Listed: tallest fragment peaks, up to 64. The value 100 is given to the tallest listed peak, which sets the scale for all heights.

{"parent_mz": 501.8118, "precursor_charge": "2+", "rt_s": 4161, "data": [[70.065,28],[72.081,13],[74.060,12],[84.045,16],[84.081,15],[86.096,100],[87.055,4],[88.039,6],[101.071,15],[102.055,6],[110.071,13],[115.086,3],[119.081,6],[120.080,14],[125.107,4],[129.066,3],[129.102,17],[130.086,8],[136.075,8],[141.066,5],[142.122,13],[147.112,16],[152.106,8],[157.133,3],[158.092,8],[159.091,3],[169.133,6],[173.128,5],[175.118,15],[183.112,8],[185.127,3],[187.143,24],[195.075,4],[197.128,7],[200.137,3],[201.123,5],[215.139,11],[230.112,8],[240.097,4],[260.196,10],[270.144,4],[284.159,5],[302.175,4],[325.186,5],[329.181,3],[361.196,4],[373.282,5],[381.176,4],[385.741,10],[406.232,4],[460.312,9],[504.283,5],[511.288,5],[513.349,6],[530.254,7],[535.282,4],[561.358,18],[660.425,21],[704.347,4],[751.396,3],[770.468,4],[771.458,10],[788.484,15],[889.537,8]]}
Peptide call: LTQVTSLLK (0.99)
Modifications: none; Elemental formula: C45H83N11O14; Precursor mass error: -3.0 ppm; Matched intensity: 64%; Cleavages seen: 8 of 8; Protein match: Adk (MEDL_29459, A0A8S3S612); Protein's organism: Mytilus edulis
Interpreted peaks: 72.081 V immonium; 74.060 T immonium; 84.045 Q-17 immonium; 84.081 K-17 immonium; 86.096 L/I immonium; 101.071 Q immonium; 129.102 y1-18; 130.086 y1-17; 147.112 y1; 173.128 int VT-28; 183.112 int VT-18; 187.143 a2; 197.128 b2-18; 201.123 int VT; 215.139 b2; 230.112 int TQ; 260.196 y2; 325.186 b3-18; 329.181 int TQV; 373.282 y3; 385.741 y7-18^2+; 460.312 y4; 561.358 y5; 660.425 y6; 770.468 y7-18; 771.458 y7-17; 788.484 y7; 889.537 y8

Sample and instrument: The specimen is from Mytilus edulis. Sample conditions: material: digestive gland mitochondria; extract: phosphoprotein enrichment; treatment: normoxic control. The digestion used trypsin. Spectrometer: Q Exactive.